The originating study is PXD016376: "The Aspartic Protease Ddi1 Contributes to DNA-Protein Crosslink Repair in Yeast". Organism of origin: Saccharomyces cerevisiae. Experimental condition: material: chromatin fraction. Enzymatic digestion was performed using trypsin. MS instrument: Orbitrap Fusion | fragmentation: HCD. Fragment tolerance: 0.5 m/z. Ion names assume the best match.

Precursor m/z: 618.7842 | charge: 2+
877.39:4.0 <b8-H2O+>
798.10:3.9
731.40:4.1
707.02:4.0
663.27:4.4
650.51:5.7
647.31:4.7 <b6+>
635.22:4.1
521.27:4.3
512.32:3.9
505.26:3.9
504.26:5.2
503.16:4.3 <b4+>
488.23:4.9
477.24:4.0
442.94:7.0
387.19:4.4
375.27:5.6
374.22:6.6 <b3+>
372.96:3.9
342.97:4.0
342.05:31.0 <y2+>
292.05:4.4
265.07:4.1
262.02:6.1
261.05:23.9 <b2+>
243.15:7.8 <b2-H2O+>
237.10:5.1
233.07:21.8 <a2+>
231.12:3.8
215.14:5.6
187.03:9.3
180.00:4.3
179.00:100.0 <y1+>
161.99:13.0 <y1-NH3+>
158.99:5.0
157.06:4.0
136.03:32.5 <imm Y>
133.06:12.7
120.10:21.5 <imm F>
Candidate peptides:
* LFLESGFTYC(cam), probability 99%
Elemental formula: C58H81N11O17S
Calculated mass: 1235.5533 Da
Intensity explained: 66%
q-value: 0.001
From protein: Multifunctional protein URA2 (URA2, P07259)
Measured neutral mass: 1235.554 Da